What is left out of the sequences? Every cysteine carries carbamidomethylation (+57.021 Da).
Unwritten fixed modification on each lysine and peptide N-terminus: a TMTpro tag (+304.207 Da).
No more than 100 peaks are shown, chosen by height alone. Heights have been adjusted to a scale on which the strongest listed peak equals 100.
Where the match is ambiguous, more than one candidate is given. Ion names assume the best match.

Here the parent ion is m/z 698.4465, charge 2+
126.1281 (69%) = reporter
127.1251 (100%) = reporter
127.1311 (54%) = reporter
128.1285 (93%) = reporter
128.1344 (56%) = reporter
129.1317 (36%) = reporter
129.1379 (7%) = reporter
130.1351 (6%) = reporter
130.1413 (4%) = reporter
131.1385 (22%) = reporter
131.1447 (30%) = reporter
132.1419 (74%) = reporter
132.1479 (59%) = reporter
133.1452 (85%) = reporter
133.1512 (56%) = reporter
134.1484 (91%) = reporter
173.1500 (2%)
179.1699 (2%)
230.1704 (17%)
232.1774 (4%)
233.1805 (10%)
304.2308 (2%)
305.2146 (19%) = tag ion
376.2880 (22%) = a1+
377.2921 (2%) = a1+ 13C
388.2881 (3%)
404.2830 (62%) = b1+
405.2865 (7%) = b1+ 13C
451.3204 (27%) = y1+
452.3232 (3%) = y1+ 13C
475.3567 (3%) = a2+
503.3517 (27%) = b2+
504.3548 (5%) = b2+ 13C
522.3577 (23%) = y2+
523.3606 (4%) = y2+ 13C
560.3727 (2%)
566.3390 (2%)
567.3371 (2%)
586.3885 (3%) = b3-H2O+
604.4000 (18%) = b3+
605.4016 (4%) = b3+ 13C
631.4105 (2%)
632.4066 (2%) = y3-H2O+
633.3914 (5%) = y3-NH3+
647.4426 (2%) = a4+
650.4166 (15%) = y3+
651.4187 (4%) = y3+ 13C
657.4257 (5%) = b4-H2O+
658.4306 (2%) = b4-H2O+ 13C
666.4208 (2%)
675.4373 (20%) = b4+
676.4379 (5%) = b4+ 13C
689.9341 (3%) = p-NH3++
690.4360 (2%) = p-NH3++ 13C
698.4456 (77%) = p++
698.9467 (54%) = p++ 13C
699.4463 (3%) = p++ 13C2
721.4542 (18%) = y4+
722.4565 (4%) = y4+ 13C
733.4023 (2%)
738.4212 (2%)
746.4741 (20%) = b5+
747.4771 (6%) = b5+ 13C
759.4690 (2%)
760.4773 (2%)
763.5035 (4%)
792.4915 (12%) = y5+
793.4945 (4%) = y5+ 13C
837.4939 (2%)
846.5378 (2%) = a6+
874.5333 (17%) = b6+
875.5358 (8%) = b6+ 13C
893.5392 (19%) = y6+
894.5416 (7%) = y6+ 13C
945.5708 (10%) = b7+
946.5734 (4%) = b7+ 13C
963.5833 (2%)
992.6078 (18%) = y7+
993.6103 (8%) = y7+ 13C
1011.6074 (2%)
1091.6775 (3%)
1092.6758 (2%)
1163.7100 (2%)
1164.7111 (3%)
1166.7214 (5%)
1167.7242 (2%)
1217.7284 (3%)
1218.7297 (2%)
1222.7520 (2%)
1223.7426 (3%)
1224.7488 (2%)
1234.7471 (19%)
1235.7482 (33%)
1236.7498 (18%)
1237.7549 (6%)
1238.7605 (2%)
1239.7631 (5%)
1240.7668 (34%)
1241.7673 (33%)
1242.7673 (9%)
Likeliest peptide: VVTAAQAK
Confidence: 99%
Elemental formula: C50[13C]14H112N12[15N]4O17
Calculated monoisotopic mass: 1394.8742 Da
Mass error: +3.0 ppm
Explained intensity: 85%
Bond coverage: 7 of 7
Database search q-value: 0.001
Peptide ends: one end was not made by the enzyme

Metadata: Material from Homo sapiens was analysed. Conditions of this sample: material: cells; health: childhood B cell precursor acute lymphoblastic leukemia; extract: soluble protein after heat treatment; fraction: 57. The peptides come from proteins digested with trypsin. Which instrument and fragmentation? Q Exactive HF and HCD.